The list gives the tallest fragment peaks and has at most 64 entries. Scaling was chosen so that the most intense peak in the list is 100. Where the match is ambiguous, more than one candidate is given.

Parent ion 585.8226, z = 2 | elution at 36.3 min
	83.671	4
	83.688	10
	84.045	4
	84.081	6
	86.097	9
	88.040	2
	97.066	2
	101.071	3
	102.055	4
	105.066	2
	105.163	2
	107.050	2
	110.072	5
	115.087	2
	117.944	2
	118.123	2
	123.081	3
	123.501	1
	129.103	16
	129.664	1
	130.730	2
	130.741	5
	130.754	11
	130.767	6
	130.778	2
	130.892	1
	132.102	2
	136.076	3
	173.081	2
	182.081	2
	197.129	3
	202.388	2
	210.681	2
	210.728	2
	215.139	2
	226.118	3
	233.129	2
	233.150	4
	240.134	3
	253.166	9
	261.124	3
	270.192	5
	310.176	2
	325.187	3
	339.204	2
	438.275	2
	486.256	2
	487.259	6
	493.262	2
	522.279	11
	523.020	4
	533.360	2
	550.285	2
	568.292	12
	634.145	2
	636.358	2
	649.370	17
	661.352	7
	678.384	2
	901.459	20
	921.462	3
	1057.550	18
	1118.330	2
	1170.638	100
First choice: LRHDRPYTL [very high]
Mods: none
Formula: C52H83N17O14
Cleavages seen: 6 of 8
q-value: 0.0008
Protein: Peptidylprolyl isomerase domain and WD repeat-containing protein 1 (PPWD1, Q96BP3)
Protein positions: 570-578
Protein's organism: Homo sapiens
Matched peaks: imm(L/I) 86.097, imm(D) 88.040, imm(H) 110.072, y1 132.102, imm(Y) 136.076, y2-H2O 215.139, y2 233.150, b2-NH3 253.166, b2 270.192, y5 2+ 325.187, y4 493.262, b4 522.279, y5 649.370, b5-NH3 661.352, b5 678.384, y7 901.459, b7-NH3 921.462, y8 1057.550, parent 1170.638

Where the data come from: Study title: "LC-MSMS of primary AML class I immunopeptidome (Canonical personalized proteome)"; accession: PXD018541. The sample was prepared from Homo sapiens. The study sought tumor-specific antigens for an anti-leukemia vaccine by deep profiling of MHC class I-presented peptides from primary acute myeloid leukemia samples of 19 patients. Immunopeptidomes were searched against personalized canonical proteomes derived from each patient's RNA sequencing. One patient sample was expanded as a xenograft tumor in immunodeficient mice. The peptides were analyzed without enzymatic digestion. Spectra from Q Exactive HF.